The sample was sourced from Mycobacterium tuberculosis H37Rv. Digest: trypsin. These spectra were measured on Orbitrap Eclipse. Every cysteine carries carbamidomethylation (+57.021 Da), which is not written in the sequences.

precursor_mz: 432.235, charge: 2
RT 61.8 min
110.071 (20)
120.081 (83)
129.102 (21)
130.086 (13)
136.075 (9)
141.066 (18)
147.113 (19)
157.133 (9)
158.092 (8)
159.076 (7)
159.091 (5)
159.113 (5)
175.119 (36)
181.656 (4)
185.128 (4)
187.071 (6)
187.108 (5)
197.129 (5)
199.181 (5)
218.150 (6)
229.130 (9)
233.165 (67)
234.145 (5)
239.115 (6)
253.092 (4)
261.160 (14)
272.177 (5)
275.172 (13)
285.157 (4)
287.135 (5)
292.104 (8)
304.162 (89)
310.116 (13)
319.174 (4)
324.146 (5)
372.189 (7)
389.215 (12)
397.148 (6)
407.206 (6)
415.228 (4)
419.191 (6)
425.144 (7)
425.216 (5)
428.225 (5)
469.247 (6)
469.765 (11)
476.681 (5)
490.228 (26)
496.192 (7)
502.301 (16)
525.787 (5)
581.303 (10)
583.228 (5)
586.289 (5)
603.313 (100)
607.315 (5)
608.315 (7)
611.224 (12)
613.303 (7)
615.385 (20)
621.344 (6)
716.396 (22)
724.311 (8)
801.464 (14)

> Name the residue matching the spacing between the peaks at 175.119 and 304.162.
For a gap of 129.043, the match is glutamate (E), with residue mass 129.043.

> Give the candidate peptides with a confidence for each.
- FLLADER (prob. 99%)

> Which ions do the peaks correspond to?
m/z 603.31: y5
m/z 304.16: y2
m/z 120.08: imm F
m/z 233.17: a2
m/z 175.12: y1
m/z 490.23: y4
m/z 716.40: y6
m/z 261.16: b2
m/z 157.13: internal-LA-28
m/z 158.09: y1-17
m/z 159.08: internal-AD-28
m/z 419.19: y3
m/z 187.07: internal-AD
m/z 287.14: y2-17
m/z 586.29: y5-17
m/z 185.13: internal-LA

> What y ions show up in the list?
y1, y2, y3, y4, y5 and y6.

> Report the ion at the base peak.
The signal at m/z 603.313 corresponds to y5, namely the last 5 residues (LADER), charge 1+.

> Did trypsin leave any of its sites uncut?
None were missed.